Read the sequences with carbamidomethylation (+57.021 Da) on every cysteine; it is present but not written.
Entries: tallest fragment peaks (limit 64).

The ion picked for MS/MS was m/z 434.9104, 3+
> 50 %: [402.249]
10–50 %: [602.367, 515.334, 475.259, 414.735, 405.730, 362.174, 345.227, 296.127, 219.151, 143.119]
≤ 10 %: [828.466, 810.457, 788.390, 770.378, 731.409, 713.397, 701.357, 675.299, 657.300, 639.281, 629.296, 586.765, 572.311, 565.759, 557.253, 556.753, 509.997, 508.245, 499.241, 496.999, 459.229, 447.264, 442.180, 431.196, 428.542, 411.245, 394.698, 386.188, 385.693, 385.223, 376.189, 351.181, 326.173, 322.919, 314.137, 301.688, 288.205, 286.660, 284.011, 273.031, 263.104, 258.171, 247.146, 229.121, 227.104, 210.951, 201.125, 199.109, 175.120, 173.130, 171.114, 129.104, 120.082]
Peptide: VFDLPESLGGIR [0.99]
Mods: none
Chemical formula: C59H95N15O18
Monoisotopic mass: 1301.6980 Da
Error: +8.8 ppm
Share of listed intensity explained: 86%
Backbone bonds with an ion: 10 of 11
Observed mass: 1301.709 Da
Matched peaks: y(1)+ = 175.12, y(2)+ = 288.21, y(3)+ = 345.23, y(4)+ = 402.25, y(5)+ = 515.33, y(5)++ = 258.17, y(6)+ = 602.37, y(6)++ = 301.69, y(7)+ = 731.41, y(8)+ = 828.47, y(8)++ = 414.74, b(2)+ = 247.15, b(3)+ = 362.17, b(4)+ = 475.26, b(5)+ = 572.31, b(6)+ = 701.36, b(7)+ = 788.39, y(4)-NH3+ = 385.22, y(7)-H2O+ = 713.40, y(8)-H2O+ = 810.46, y(8)-H2O++ = 405.73, b(7)-H2O+ = 770.38, a(2)+ = 219.15, a(4)+ = 447.26, int(LG-CO) = 143.12, int(LG) = 171.11, int(SL-CO) = 173.13, int(PE-CO) = 199.11, int(SL) = 201.13, int(PE) = 227.10, int(DL) = 229.12, int(FD) = 263.10, int(PES-H2O) = 296.13, int(PES) = 314.14, int(DLP) = 326.17, int(FDL) = 376.19, Imm-F = 120.08

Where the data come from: Taxon: Homo sapiens. The digestion used trypsin. Note that fragmentation was by HCD.